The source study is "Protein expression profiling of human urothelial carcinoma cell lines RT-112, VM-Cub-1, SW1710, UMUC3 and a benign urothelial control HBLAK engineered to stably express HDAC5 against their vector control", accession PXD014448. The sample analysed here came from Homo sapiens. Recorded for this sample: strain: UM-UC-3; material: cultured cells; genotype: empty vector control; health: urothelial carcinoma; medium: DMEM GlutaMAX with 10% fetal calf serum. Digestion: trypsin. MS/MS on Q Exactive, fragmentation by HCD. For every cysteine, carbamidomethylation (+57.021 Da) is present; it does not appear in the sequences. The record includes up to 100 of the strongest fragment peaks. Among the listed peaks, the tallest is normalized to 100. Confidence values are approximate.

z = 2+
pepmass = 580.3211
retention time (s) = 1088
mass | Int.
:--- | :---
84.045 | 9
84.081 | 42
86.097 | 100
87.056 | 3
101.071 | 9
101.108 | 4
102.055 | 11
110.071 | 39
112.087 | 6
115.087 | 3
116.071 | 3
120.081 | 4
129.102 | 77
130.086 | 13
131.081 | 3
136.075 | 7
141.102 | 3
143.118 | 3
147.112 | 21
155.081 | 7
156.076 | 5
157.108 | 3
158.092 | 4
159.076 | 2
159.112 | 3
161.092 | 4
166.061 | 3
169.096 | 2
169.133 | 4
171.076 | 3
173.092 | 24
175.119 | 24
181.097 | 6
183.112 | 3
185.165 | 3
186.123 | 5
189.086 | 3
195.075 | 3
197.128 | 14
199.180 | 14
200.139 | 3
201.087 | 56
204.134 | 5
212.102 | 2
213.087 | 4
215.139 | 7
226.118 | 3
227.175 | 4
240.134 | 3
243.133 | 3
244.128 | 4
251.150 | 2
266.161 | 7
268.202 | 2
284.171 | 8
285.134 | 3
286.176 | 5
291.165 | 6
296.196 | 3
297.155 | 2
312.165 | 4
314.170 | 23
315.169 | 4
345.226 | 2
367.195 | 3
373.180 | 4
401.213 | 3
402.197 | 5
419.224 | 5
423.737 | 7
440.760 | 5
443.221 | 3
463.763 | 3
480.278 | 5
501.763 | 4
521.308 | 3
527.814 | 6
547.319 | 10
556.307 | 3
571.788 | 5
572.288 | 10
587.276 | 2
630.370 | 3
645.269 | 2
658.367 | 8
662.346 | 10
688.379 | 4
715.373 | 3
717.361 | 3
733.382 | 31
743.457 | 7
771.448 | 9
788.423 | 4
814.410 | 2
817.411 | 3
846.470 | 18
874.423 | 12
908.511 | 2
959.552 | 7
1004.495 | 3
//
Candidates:
1. AEIIADKQSGK, almost certain
Modified residues: none | Formula: C49H86N14O18 | Calculated monoisotopic mass: 1158.6245 Da | Mass error: +2.8 ppm | Cleavages seen: 9 of 10 | Protein match: Heterogeneous nuclear ribonucleoprotein A0 (HNRNPA0, Q13151) | Protein's organism: Homo sapiens | Order not shown by the fragments: A1-E2
Interpreted peaks: Imm-E-H2O (84.045) | Imm-K-NH3 (84.081) | Imm-L/I (86.097) | Imm-Q (101.071) | Imm-K (101.108) | Imm-E (102.055) | y1-H2O (129.102) | y1-NH3 (130.086) | y1 (147.112) | a2 (173.092) | y2-H2O (186.123) | int. II-CO (199.180) | b2 (201.087) | y2 (204.134) | int. EI-CO (215.139) | int. II (227.175) | int. EI (243.133) | int. DK (244.128) | a3 (286.176) | y3 (291.165) | b3 (314.170) | y7++ (367.195) | y4-H2O (401.213) | y4-NH3 (402.197) | y4 (419.224) | y8++ (423.737) | int. ADKQ (443.221) | y9++ (480.278) | y5 (547.319) | y6 (662.346) | y7-H2O (715.373) | y7 (733.382) | y8 (846.470) | y9 (959.552)